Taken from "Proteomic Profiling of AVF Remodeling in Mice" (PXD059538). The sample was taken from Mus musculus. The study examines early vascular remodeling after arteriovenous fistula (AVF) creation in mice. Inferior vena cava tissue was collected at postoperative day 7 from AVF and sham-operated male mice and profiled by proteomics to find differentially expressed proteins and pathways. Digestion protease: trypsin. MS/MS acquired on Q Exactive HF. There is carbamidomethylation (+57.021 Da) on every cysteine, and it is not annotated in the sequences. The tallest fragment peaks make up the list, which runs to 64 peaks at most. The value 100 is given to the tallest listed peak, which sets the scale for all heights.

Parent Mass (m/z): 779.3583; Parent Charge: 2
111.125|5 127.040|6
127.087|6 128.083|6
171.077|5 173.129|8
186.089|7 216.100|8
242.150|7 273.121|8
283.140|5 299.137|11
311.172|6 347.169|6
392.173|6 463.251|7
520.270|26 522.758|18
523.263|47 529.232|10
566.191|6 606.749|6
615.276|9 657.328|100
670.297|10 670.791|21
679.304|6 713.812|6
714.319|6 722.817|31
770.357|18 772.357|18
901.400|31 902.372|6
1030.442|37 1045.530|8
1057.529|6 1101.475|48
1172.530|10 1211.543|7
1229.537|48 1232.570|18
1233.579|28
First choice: LSQGAAEEDHGCRK
Estimated probability: 99%
Elemental formula: C61H100N22O24S
Calculated mass: 1556.7002 Da
Share of listed intensity explained: 70%
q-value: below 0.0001
Protein: C-type mannose receptor 2 (Mrc2, Q64449)
Organism: Mus musculus
Residues whose order the peaks leave open: C12-K14
Marked peaks: a2 = 173.13; internal QG = 186.09; internal SQ = 216.10; internal SQG = 273.12; b3-H2O = 311.17; y3 = 463.25; y4 = 520.27; y11-NH3(2+) = 606.75; y11(2+) = 615.28; b7 = 657.33; y12-H2O(2+) = 670.30; y12-NH3(2+) = 670.79; y12(2+) = 679.30; y13-H2O(2+) = 713.81; y13-NH3(2+) = 714.32; y13(2+) = 722.82; parent-H2O(2+) = 770.36; y6 = 772.36; b9 = 901.40; y8 = 1030.44; y9 = 1101.48; y10 = 1172.53; y11-H2O = 1211.54; y11 = 1229.54